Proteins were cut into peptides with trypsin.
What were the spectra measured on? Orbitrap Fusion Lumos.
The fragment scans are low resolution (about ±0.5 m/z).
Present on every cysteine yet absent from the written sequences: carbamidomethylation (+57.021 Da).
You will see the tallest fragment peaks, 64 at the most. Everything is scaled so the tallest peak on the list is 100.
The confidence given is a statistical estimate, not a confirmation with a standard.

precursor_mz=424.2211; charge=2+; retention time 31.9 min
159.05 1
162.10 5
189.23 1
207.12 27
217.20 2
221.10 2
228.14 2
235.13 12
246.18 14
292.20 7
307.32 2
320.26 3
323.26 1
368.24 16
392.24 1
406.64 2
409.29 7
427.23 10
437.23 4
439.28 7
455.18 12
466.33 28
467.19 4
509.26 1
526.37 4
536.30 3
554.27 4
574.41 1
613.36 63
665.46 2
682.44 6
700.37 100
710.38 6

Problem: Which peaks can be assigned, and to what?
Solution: 207.12 (a(2)), 235.13 (b(2)), 246.18 (y(2)), 409.29 (y(3)), 439.28 (b(4)), 466.33 (y(4)), 467.19 (y(4)+i), 613.36 (y(5)), 682.44 (y(6)-H2O), 700.37 (y(6))

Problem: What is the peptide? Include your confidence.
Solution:
- FSFGYVK (99%)

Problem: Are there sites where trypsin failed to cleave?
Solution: No missed cleavages.

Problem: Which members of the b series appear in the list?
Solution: b2 and b4.

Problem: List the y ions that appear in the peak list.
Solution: y2, y3, y4, y5 and y6.